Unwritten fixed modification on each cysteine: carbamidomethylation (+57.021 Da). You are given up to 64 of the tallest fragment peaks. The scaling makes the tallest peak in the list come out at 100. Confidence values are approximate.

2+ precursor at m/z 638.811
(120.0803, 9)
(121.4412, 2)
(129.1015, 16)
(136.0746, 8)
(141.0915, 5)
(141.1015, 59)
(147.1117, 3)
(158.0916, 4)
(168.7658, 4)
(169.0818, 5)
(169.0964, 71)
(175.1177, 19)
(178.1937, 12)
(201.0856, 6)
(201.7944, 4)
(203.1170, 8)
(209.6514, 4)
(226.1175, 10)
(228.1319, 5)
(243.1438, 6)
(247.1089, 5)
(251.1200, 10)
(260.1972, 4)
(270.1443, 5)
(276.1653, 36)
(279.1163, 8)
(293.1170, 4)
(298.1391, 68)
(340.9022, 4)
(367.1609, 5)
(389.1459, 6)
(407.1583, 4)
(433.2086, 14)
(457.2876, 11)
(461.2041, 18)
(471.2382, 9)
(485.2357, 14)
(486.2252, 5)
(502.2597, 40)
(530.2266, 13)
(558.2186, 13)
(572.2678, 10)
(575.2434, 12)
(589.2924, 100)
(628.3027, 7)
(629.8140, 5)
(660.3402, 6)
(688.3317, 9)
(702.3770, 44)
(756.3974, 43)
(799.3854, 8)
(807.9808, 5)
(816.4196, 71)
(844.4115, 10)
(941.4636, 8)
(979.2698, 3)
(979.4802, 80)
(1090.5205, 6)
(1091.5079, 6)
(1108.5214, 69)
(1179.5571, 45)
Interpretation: PAEYNISPETR
Estimated confidence: almost certain, 99%
Lower-ranked matches: none in contention
Matched intensity: 76%
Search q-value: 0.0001
Species: Homo sapiens
Precursor neutral mass: 1275.607 Da
Cleavage: one end was not made by the enzyme
Residues whose order the peaks leave open: P8-E9
Identified fragments:
175.1177 y(1)
276.1653 y(2)
502.2597 y(4)
589.2924 y(5)
702.3770 y(6)
816.4196 y(7)
979.4802 y(8)
1108.5214 y(9)
1179.5571 y(10)
169.0964 b(2)
298.1391 b(3)
461.2041 b(4)
575.2434 b(5)
688.3317 b(6)
158.0916 y(1)-NH3
485.2357 y(4)-NH3
572.2678 y(5)-NH3
799.3854 y(7)-NH3
1090.5205 y(9)-H2O
558.2186 b(5)-NH3
141.1015 a(2)
270.1443 a(3)
433.2086 a(4)
201.0856 internal AE
228.1319 internal NI
136.0746 Y immonium

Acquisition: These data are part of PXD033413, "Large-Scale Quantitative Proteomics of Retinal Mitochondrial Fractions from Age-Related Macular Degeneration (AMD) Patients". The biological material was derived from Homo sapiens. Experimental condition: material: retinal pigment epithelium, organelle-enriched fraction; clinical group: no AMD (Minnesota Grading System stage 1). The peptides result from digestion with trypsin. The instrument was Orbitrap Fusion Lumos.